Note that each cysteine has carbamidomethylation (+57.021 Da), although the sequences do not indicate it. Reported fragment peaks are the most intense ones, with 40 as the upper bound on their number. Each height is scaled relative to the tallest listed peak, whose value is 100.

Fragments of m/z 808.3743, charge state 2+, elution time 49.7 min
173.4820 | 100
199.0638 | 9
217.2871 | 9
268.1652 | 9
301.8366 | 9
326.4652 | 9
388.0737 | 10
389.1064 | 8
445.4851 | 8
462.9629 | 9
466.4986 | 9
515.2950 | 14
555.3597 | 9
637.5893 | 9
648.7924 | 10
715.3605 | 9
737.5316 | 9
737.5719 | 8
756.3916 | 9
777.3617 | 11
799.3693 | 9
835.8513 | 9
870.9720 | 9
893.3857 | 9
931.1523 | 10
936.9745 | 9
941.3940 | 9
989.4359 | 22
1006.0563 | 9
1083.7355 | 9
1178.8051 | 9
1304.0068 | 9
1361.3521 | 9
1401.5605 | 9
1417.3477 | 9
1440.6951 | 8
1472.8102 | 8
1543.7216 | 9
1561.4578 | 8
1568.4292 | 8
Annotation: 515.2950 y5 | 777.3617 y7 +M[Oxidation]D | 989.4359 y9 +PD | 799.3693 precursor-18^2
Proposed peptides: {"GALAEANPDM[Oxidation]DPVSGR": "60%"}
Neutral mass: 1614.734 Da

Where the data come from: Sampled organism(s): Chlamydomonas reinhardtii. Experimental condition: material: soluble secretome of mating gametes; extract: SDS-PAGE gel slice, tryptic digest. The digesting enzyme was trypsin. These are HCD spectra acquired on Orbitrap Fusion.